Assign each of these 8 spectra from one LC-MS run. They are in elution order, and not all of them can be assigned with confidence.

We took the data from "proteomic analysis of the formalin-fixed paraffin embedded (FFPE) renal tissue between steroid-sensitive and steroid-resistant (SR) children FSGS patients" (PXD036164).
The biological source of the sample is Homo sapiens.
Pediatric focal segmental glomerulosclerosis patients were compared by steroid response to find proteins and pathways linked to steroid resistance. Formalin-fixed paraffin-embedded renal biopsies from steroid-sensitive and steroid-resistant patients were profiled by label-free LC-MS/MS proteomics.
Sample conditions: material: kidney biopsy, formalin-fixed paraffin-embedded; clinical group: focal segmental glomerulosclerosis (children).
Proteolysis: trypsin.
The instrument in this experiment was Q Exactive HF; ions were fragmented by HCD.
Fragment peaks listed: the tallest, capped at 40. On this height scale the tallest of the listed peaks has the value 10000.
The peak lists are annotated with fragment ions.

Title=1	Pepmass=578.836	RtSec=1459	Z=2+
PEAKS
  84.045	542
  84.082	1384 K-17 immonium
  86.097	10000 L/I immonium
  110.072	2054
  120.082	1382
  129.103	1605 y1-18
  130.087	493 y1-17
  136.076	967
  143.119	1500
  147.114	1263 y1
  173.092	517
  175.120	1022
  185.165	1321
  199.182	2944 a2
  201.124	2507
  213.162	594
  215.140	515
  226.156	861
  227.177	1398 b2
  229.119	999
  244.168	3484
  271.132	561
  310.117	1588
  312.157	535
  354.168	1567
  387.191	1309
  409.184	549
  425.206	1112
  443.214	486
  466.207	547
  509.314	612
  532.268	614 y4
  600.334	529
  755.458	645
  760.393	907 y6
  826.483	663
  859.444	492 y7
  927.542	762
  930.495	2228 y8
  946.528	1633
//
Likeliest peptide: IIAVDINK[Formyl]DK
Reliability: 90%
PTMs: formylation on K8 | Molecular formula: C51H89N13O17 | Neutral mass: 1155.657 Da | Residues whose order the peaks leave open: D5-I6, N7-D9

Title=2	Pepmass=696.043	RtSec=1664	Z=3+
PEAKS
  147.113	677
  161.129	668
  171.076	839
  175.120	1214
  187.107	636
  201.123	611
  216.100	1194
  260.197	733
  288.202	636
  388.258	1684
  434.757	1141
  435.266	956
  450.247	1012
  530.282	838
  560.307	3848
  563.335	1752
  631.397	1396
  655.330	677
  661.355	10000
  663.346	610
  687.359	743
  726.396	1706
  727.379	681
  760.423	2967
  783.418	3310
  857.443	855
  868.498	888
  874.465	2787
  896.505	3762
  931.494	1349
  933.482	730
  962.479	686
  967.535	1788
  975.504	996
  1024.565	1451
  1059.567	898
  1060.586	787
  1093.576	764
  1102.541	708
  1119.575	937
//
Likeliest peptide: no reliable match
Neutral mass: 2085.107 Da

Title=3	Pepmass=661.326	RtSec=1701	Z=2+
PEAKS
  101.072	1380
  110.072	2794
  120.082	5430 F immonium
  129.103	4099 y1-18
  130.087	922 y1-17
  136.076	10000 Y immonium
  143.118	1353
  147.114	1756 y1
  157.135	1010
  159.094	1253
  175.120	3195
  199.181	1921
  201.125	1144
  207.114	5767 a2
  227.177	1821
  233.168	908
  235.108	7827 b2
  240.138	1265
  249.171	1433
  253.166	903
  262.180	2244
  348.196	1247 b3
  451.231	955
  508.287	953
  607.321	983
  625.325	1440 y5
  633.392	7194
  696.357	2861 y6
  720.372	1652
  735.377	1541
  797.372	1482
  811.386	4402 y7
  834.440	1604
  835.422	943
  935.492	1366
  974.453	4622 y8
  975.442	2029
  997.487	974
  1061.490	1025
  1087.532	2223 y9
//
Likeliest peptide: YALYDASFE[Methyl]TK
Reliability: 60%
Neutral mass: 1320.637 Da

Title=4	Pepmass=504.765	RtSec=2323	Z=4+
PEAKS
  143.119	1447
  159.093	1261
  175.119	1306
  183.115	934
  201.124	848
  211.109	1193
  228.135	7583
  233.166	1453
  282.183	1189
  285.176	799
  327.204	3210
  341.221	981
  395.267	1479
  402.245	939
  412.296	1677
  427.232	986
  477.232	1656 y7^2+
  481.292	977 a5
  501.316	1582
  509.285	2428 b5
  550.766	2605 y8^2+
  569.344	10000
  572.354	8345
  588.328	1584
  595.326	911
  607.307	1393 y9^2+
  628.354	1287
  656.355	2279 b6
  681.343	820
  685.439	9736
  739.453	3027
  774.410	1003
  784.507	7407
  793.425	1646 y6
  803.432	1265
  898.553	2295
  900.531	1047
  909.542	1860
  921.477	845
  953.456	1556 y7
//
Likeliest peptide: RPPSAFFLFC[Carbamidomethyl]SE[Methyl]YRPK
Reliability: 20%
Runners-up: RPPSAFFLFC[Carbamidomethyl]SEYRPK[Methyl] (prob. 10%); RPPSAFFLFC[Carbamidomethyl]SEYR[Methyl]PK (prob. 5%)
Neutral mass: 2015.031 Da

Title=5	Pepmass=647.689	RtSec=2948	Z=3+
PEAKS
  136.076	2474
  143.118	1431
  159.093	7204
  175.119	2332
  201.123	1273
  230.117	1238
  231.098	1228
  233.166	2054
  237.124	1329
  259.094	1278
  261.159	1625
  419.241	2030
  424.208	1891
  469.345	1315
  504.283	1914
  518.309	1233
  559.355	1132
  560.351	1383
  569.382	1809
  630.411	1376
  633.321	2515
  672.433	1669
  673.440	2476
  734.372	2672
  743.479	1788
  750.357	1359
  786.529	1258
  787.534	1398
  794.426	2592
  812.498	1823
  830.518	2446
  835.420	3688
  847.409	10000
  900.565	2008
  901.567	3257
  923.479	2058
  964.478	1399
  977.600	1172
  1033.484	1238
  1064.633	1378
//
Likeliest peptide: unknown
Neutral mass: 1940.045 Da

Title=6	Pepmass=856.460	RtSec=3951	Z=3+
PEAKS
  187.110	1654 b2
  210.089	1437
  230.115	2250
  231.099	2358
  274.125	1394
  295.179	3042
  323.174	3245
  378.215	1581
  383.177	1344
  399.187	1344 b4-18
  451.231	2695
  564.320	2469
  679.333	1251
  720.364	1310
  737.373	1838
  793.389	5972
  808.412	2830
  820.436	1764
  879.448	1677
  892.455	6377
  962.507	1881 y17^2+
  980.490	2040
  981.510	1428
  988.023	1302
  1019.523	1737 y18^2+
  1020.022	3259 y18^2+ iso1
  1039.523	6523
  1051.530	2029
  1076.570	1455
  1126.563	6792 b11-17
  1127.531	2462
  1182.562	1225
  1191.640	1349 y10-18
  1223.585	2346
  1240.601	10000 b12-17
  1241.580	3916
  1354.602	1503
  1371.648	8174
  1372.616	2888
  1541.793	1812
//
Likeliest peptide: SVTELNGDIITNTM[Oxidation]TLGDIVFK[Methyl]R
Reliability: 20%
Runners-up: SVTELNGDIITNTM[Oxidation]TLGD[Methyl]IVFKR (prob. 5%); SVTELNGD[Methyl]IITNTM[Oxidation]TLGDIVFKR (prob. 5%)
Neutral mass: 2566.358 Da

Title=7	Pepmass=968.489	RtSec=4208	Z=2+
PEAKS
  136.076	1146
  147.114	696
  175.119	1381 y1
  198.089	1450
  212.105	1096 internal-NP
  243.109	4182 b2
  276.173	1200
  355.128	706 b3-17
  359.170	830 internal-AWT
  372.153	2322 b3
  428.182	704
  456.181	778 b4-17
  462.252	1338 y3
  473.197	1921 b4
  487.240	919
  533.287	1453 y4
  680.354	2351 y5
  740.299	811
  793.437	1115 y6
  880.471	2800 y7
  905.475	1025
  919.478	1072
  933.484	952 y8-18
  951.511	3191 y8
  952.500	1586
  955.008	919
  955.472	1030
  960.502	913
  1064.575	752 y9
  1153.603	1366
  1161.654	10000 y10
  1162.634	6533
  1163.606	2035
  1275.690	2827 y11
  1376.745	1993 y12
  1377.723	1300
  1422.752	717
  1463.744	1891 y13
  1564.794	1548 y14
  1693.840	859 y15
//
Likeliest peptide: [Carbamidomethyl]-GQETSTNPIASIFAWTR
Reliability: 70%
Neutral mass: 1934.963 Da

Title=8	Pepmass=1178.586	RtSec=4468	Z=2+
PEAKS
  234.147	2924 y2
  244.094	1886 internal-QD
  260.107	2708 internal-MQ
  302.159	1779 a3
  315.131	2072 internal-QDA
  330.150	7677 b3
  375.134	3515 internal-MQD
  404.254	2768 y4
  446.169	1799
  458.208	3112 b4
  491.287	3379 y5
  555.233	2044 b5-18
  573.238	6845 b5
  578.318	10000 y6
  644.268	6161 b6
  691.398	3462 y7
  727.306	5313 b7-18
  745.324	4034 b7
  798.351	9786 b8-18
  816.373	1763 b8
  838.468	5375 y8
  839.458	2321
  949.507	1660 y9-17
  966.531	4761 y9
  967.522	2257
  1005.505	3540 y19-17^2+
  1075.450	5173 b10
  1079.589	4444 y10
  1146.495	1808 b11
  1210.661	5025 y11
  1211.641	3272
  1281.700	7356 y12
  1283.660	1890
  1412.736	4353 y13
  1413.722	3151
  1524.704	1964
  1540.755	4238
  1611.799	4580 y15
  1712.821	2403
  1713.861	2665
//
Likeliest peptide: [Formyl]-VAMQDATAQMAMLQFISSGLSK
Reliability: 90%
PTMs: formylation on the N-terminus | Molecular formula: C100H166N26O33S3 | Taxon: Homo sapiens | Neutral mass: 2355.157 Da | Residues whose order the peaks leave open: V1-M3, G19-L20, S21-K22